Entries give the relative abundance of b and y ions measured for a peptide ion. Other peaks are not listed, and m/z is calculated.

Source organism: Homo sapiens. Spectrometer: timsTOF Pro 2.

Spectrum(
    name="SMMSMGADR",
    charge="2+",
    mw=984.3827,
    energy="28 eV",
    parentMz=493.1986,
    data=[(219.080, 16, "b2"), (290.146, 35, "y2"), (350.120, 25, "b3"), (361.183, 20, "y3"), (418.204, 48, "y4"), (549.245, 98, "y5"), (636.277, 100, "y6"), (767.317, 96, "y7")]
)

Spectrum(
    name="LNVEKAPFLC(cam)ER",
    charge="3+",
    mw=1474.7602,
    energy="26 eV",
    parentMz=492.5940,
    data=[(327.203, 100, "b3"), (464.192, 16, "y3"), (510.768, 83, "y8++"), (577.276, 17, "y4"), (681.845, 100, "y11++"), (724.345, 41, "y5"), (821.397, 17, "y6"), (892.435, 41, "y7"), (1020.530, 17, "y8"), (1149.572, 16, "y9")]
)

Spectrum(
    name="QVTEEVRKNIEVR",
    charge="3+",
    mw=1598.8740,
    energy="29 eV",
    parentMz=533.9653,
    data=[(274.187, 21, "y2"), (403.230, 15, "y3"), (457.780, 28, "y7++"), (507.314, 100, "y8++"), (516.314, 4, "y4"), (571.836, 59, "y9++"), (587.267, 5, "b5"), (630.357, 25, "y5"), (636.357, 33, "y10++"), (686.881, 61, "y11++"), (736.415, 17, "y12++"), (758.452, 9, "y6"), (970.532, 9, "b8")]
)